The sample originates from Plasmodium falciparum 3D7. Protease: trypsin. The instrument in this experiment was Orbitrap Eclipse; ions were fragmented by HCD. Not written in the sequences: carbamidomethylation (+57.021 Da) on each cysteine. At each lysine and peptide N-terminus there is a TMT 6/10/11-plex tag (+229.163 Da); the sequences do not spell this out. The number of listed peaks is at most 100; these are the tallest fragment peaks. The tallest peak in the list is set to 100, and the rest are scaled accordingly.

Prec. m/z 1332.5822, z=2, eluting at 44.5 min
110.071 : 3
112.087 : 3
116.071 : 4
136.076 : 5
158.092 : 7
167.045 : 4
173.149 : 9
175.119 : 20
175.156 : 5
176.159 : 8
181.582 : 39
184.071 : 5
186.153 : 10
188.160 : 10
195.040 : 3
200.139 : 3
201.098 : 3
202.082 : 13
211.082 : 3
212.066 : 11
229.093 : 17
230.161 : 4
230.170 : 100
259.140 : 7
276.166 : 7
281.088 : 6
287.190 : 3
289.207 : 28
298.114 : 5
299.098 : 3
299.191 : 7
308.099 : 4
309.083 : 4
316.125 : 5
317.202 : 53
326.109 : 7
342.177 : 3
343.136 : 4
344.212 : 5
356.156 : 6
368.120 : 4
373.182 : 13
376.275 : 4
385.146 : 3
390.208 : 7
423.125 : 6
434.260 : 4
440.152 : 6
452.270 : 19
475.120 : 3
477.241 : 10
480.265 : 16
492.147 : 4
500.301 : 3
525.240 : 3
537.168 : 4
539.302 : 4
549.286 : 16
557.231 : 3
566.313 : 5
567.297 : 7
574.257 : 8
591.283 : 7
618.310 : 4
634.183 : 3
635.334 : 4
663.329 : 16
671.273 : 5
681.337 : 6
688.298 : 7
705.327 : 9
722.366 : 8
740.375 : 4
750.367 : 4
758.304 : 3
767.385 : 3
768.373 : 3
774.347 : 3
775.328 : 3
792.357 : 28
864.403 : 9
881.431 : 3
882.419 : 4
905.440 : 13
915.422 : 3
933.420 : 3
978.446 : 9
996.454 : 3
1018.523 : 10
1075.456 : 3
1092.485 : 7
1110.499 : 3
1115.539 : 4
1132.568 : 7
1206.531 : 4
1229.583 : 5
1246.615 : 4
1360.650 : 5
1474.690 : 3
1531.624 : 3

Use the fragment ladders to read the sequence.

The neutral mass calculated from the precursor m/z 1332.5822 and charge 2+ is 2663.150 Da.

y series, C-terminal end first, starting from the mass of water plus a proton (19.018):
y1 175.119: +156.101 = R
y2 276.166: +101.047 = T
y3 390.208: +114.042 = N
y4 477.241: +87.033 = S
y5 591.283: +114.042 = N
y6 705.327: +114.044 = N
y7 792.357: +87.030 = S
y8 905.440: +113.083 = L/I
y9 1018.523: +113.083 = L/I
y10 1132.568: +114.045 = N
y11 1246.615: +114.047 = N
y12 1360.650: +114.035 = N
y13 1474.690: +114.040 = N
How far from the last y ion to MH+? 1189.47 = an unresolved gap

b ions read from the N-terminal end; the starting point is a proton (1.007):
b1 317.202: +316.195 = S with the terminal +229.16
b2 480.265: +163.063 = Y
b3 567.297: +87.032 = S
b4 681.337: +114.040 = N

From b 681.337, y 1474.690 and the neutral mass: 509.14 = an unresolved gap

Partial sequence: SYSN[gap 509.14]NNNNLLSNNSNTR. Read L as L or I.

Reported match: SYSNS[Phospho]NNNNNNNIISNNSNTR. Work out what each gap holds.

Gap 509.14 -> S[Phospho]NNN (509.127)
Peptide mass: 2663.152 Da (calculated).

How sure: very high
Peak identities:
| m/z | ion |
|---|---|
| 175.119 | y1 +R |
| 276.166 | y2 +T |
| 390.208 | y3 +N |
| 477.241 | y4 +S |
| 591.283 | y5 +N |
| 705.327 | y6 +N |
| 792.357 | y7 +S |
| 905.440 | y8 +I |
| 1018.523 | y9 +I |
| 1132.568 | y10 +N |
| 1246.615 | y11 +N |
| 1360.650 | y12 +N |
| 1474.690 | y13 +N |
| 317.202 | b1 +S |
| 480.265 | b2 +Y |
| 567.297 | b3 +S |
| 681.337 | b4 +N |
| 158.092 | y1-NH3 |
| 259.140 | y2-NH3 |
| 373.182 | y3-NH3 |
| 574.257 | y5-NH3 |
| 688.298 | y6-NH3 |
| 774.347 | y7-H2O |
| 775.328 | y7-NH3 |
| 1115.539 | y10-NH3 |
| 1229.583 | y11-NH3 |
| 549.286 | b3-H2O |
| 663.329 | b4-H2O |
| 750.367 | b5-H3PO4 |
| 864.403 | b6-H3PO4 |
| 978.446 | b7-H3PO4 |
| 1092.485 | b8-H3PO4 |
| 1206.531 | b9-H3PO4 |
| 289.207 | a1 |
| 452.270 | a2 |
| 539.302 | a3 |
| 184.071 | int SN-H2O |
| 201.098 | int NN-CO |
| 202.082 | int SN |
| 229.093 | int NN |
| 298.114 | int SNN-H2O |
| 316.125 | int SNN |
| 342.177 | int NNI |
| 343.136 | int NNN |
| 112.087 | R-NH3 immonium |
| 136.076 | Y immonium |
| 230.170 | cleaved tag |